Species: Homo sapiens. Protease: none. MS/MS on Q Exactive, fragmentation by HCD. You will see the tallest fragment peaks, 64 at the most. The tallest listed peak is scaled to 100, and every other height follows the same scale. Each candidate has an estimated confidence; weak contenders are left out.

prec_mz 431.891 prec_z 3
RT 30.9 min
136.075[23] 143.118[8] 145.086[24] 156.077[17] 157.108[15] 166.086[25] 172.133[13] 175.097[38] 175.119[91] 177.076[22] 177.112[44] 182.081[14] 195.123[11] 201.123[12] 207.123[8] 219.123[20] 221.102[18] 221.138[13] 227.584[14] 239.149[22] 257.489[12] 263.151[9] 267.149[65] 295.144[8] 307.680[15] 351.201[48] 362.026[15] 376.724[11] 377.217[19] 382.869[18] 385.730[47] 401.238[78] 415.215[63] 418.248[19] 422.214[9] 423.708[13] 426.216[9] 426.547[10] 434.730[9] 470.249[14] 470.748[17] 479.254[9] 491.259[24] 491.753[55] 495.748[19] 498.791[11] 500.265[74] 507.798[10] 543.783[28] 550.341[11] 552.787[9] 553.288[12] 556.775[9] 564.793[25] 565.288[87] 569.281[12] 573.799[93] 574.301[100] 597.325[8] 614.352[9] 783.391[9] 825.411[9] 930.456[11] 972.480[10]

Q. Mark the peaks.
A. y1 175.119; y4 614.352; y4^2 307.680; y5^2 385.730; y7^2 500.265; y8^2 573.799; y8^3 382.869; b2 295.144; y1-H2O 157.108; y4-NH3 597.325; y5-NH3^2 377.217; y6-NH3^2 434.730; y7-H2O^2 491.259; y7-NH3^2 491.753; y8-H2O^2 564.793; y8-NH3^2 565.288; a2 267.149; p-NH3^3 426.216; p-NH3^3 isotope 426.547; y8^2 isotope 574.301

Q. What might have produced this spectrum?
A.
  FFNDRPWRR	confident